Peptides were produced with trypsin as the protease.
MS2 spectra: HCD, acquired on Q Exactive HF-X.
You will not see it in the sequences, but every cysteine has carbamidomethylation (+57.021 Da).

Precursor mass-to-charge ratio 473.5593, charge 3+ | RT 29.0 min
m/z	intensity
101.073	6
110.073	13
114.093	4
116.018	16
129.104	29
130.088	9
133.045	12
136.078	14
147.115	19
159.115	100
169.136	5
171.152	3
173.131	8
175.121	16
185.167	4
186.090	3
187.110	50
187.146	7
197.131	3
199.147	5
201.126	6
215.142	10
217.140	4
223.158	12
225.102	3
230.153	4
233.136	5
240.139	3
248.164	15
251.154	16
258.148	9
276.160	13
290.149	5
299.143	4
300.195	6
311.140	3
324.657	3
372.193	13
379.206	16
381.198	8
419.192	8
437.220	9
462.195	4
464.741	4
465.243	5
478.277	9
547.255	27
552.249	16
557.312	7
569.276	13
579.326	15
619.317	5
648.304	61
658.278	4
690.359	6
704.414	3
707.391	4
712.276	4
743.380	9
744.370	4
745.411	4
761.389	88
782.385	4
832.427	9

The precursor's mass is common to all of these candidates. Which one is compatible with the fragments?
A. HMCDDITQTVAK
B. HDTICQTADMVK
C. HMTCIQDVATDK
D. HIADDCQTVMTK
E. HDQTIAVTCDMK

Option D. b and y ion matches: 2 for A, 1 for B, 2 for C, 9 for D and 1 for E.

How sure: 99%
Matched peaks: imm(Q) = 101.073 | imm(H) = 110.073 | y1-H2O = 129.104 | y1-NH3 = 130.088 | imm(C(cam)) = 133.045 | y1 = 147.115 | a2 = 223.158 | y2-H2O = 230.153 | y2 = 248.164 | b2 = 251.154 | y3 = 379.206 | b4 = 437.220 | b8-H2O++ = 462.195 | y4 = 478.277 | b5 = 552.249 | y5 = 579.326 | y6-NH3 = 690.359 | y6 = 707.391 | b6 = 712.276